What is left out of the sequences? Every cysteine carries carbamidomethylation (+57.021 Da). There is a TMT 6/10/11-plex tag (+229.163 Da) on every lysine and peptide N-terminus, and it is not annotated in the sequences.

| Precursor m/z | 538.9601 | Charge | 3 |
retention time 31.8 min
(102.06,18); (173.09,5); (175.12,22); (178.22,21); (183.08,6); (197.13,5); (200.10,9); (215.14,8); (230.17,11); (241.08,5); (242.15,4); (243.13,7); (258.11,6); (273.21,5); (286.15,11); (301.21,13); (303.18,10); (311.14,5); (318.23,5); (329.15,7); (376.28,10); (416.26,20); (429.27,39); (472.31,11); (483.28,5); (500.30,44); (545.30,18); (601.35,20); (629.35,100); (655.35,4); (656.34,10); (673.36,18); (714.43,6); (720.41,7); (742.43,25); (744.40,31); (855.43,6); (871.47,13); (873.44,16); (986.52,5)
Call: AQAELEAQELQR [0.99]
Formula: C65[13C]4H116N19[15N]O24; Precursor mass error: +0.5 ppm; Share of listed intensity explained: 89%; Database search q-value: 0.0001; Observed mass: 1613.858 Da
Explained peaks: 175.12 is y1 | 303.18 is y2 | 416.26 is y3 | 545.30 is y4 | 673.36 is y5 | 744.40 is y6 | 873.44 is y7 | 986.52 is y8 | 301.21 is b1 | 429.27 is b2 | 500.30 is b3 | 629.35 is b4 | 742.43 is b5 | 871.47 is b6 | 286.15 is y2-NH3 | 655.35 is y5-H2O | 656.34 is y5-NH3 | 855.43 is y7-H2O | 483.28 is b3-NH3 | 273.21 is a1 | 472.31 is a3 | 601.35 is a4 | 714.43 is a5 | 200.10 is internal QA | 215.14 is internal EL-CO | 242.15 is internal LQ | 243.13 is internal EL | 258.11 is internal QE | 311.14 is internal QAE-H2O | 329.15 is internal QAE | 102.06 is imm. E | 230.17 is whole tag

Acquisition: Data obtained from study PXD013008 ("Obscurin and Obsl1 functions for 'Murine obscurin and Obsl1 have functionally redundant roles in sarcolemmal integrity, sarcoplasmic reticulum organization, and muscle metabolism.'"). Taxon: Mus musculus. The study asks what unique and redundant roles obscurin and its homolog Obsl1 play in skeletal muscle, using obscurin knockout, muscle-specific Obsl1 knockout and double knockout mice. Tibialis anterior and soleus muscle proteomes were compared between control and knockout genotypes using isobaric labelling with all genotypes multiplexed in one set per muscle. Sample conditions: run type: fraction series; material: tibialis anterior muscle. Enzyme: trypsin. Note that the data were acquired on LTQ Orbitrap Elite with HCD fragmentation.